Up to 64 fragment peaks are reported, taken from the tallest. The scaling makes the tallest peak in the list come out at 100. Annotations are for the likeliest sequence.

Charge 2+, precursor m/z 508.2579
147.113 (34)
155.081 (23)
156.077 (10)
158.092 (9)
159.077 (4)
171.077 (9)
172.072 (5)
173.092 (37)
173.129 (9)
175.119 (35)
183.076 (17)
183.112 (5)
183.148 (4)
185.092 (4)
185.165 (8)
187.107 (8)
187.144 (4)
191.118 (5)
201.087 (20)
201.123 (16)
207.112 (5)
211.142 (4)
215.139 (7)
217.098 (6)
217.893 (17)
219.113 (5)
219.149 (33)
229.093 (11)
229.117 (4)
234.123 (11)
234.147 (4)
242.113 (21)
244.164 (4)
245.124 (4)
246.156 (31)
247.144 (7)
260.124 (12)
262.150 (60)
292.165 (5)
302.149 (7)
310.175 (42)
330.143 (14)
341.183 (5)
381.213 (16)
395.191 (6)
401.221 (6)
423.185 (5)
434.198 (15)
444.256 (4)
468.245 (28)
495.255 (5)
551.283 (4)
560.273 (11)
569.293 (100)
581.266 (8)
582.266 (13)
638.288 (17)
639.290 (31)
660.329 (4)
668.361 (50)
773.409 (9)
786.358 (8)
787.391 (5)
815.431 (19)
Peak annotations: [(147.113, "y1+"), (159.077, "int SA"), (173.092, "a2+"), (173.129, "int VT-CO"), (183.076, "b2-H2O+"), (183.112, "int VT-H2O"), (191.118, "int AF-CO"), (201.087, "b2+"), (201.123, "int VT"), (219.113, "int AF"), (219.149, "int FV-CO"), (242.113, "int TSA-H2O"), (247.144, "int FV"), (260.124, "int TSA"), (292.165, "y2-H2O+"), (310.175, "y2+"), (330.143, "b3-H2O+"), (381.213, "y3+"), (423.185, "int TSAY"), (468.245, "y4+"), (551.283, "y5-H2O+"), (569.293, "y5+"), (668.361, "y6+"), (815.431, "y7+")]
Shortlist: {"EAFVTSAYK": "confident, 99%"}
Formula: C47H70N10O15; Calculated monoisotopic mass: 1014.5022 Da; Precursor error: -0.9 ppm; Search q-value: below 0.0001; Protein match: Nuclear speckle splicing regulatory protein 1 (NSRP1, Q9H0G5); Measured neutral mass: 1014.501 Da

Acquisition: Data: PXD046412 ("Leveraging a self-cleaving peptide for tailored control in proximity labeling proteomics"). Species: Homo sapiens. The sample: material: cells; extract: streptavidin pull-down of biotinylated proteins. Peptides were generated by digestion with trypsin. Instrument for these spectra: Q Exactive HF. The software merged each recognised isotope cluster into one peak at charge 1.